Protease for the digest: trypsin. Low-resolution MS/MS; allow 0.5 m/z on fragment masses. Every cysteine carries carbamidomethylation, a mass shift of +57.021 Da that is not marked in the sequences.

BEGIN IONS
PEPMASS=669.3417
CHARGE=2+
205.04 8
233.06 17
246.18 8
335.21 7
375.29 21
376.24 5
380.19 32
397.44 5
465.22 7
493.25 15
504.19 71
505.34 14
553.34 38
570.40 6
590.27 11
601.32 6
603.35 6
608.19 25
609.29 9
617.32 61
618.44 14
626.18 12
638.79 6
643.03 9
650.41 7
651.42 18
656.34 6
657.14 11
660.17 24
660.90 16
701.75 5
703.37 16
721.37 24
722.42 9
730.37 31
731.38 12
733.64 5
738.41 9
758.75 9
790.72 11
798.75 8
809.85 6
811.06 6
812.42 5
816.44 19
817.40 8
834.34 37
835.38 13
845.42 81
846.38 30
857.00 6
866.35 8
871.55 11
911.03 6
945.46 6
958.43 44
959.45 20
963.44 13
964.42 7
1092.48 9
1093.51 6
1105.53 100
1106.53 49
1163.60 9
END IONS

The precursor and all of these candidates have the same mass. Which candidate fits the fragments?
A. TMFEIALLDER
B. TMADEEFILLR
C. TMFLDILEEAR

C, peptide TMFLDILEEAR. Matching the b and y ions to the spectrum gives 7 for A, 6 for B and 18 for C.

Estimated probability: 99%
Ions assigned: 246.18 is y(2) +AR, 375.29 is y(3) +E, 504.19 is y(4) +E, 617.32 is y(5) +L, 730.37 is y(6) +I, 845.42 is y(7) +D, 958.43 is y(8) +L, 1105.53 is y(9) +F, 553.34 is y(9)++, 233.06 is b(2) +TM, 380.19 is b(3) +F, 493.25 is b(4) +L, 608.19 is b(5) +D, 721.37 is b(6) +I, 834.34 is b(7) +L, 963.44 is b(8) +E, 1092.48 is b(9) +E, 1163.60 is b(10) +A, 590.27 is b(5)-H2O, 703.37 is b(6)-H2O, 816.44 is b(7)-H2O, 945.46 is b(8)-H2O, 205.04 is a(2), 465.22 is a(4), 660.17 is p-H2O++, 376.24 is y(3) 13C, 505.34 is y(4) 13C, 609.29 is b(5) 13C, 618.44 is y(5) 13C, 722.42 is b(6) 13C, 731.38 is y(6) 13C, 817.40 is b(7)-H2O 13C, 835.38 is b(7) 13C, 846.38 is y(7) 13C, 959.45 is y(8) 13C, 964.42 is b(8) 13C, 1093.51 is b(9) 13C, 1106.53 is y(9) 13C